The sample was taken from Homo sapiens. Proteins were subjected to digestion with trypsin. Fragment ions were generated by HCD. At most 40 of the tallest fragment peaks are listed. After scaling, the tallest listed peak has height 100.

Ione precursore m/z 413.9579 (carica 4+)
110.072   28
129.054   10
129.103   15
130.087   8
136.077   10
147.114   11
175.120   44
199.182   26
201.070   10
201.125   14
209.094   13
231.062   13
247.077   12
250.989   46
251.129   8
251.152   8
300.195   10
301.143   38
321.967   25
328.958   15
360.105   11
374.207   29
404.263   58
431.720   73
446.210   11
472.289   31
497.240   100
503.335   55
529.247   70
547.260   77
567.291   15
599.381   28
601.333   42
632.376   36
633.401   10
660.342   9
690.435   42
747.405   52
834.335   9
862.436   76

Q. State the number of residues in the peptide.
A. The peptide has 14 residues.

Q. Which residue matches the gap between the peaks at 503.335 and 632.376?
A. Taking the difference yields 129.041, in agreement with glutamate (E), residue mass 129.043.

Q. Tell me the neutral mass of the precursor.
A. 1651.802 Da, which is the difference m/z − 1.00728 multiplied by 4.

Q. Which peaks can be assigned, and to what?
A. y1 +R at 175.120 | y3 +TK at 404.263 | y4 +V at 503.335 | y5 +E at 632.376 | y6 +D at 747.405 | y6²⁺ at 374.207 | y7 +D at 862.436 | y7²⁺ at 431.720 | y8²⁺ +M at 497.240 | b4 at 446.210 | b5 +T at 547.260 | b6 +I at 660.342 | b5-H2O at 529.247 | int VT at 201.125 | int DD at 231.062 | int MD at 247.077 | int DDE at 360.105

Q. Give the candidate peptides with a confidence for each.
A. {"KGMETIMDDEVTKR": "near certain, 99%"}

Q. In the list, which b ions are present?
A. b4, b5 and b6.

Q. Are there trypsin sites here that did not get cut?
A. 2, namely after K1 and K13.

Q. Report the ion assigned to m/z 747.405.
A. The annotation at m/z 747.405 is y6, which stands for the last 6 residues (DEVTKR), charge 1+.